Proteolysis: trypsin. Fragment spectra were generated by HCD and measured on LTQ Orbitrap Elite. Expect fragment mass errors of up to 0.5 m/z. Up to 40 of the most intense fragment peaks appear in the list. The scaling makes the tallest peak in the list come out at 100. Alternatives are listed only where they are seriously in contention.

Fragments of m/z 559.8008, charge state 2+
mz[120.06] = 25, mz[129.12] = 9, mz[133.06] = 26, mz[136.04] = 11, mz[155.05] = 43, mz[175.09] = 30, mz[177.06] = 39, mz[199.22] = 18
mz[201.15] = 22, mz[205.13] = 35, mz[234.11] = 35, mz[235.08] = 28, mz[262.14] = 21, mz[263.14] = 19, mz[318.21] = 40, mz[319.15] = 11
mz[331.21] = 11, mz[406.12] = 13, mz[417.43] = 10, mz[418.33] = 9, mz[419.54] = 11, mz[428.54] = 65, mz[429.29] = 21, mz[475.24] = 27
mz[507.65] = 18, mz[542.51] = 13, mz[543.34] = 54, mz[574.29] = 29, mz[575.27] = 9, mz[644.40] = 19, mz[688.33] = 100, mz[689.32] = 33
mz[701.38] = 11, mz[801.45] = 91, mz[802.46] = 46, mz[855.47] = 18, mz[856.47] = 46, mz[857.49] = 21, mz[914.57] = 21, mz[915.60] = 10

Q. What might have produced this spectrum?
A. GFIINVNGER
P(correct): 99%
Other contenders: -

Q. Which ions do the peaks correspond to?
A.
175.09 y1 +R
475.24 y4 +NGE
574.29 y5 +V
688.33 y6 +N
801.45 y7 +I
914.57 y8 +I
205.13 b2 +GF
318.21 b3 +I
644.40 b6 +INV
177.06 a2
120.06 imm(F)
575.27 y5 isotope
689.32 y6 isotope
802.46 y7 isotope
915.60 y8 isotope

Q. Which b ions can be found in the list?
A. b2, b3 and b6.

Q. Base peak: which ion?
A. The ion y6 accounts for m/z 688.33: the last 6 residues (NVNGER), charge 1+.

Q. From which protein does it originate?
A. Cell division protein FtsA (Ccel_1886, B8I391, Ruminiclostridium cellulolyticum), residues 640 to 649.

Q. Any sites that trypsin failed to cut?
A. None were missed.